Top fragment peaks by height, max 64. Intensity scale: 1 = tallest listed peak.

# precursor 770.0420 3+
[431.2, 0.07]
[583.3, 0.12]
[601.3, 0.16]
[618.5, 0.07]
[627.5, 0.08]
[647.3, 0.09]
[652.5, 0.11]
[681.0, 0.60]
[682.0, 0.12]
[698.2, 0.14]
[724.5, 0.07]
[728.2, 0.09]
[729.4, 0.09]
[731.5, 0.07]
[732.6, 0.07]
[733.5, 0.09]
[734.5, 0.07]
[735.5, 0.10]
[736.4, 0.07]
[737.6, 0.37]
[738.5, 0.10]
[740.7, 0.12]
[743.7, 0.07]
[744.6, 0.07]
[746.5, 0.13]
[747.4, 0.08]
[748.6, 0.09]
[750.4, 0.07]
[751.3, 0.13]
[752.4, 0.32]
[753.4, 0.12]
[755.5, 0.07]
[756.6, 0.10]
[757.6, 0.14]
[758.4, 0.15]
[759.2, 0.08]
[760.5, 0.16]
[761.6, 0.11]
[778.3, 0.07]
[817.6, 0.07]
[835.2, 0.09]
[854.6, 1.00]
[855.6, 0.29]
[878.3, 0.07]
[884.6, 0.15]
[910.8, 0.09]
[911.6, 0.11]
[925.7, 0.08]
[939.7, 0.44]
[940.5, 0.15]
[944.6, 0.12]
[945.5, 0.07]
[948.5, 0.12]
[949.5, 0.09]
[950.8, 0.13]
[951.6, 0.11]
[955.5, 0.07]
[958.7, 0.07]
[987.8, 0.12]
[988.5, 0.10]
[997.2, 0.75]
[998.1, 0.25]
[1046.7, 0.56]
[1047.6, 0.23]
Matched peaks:
854.6 → y16^2+
997.2 → y19^2+
681.0 → y13^2+
1046.7 → y20^2+
939.7 → y18^2+
737.6 → y14^2+
601.3 → b6
698.2 → y20^3+
948.5 → b9
583.3 → b6-H2O
652.5 → y12^2+
835.2 → b8
733.5 → b14-H2O^2+
949.5 → b9 iso1
724.5 → y7
431.2 → b4
Match: TDVDGLYAIGEVSYTGLHGANR (0.90)
Modifications: none
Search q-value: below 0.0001
Neutral mass: 2307.104 Da

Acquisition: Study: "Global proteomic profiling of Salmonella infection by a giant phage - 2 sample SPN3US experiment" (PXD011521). Peptides were produced with trypsin as the protease. Instrument for these spectra: LTQ Orbitrap Velos. Fragments were measured at unit resolution, so match them within 0.5 m/z.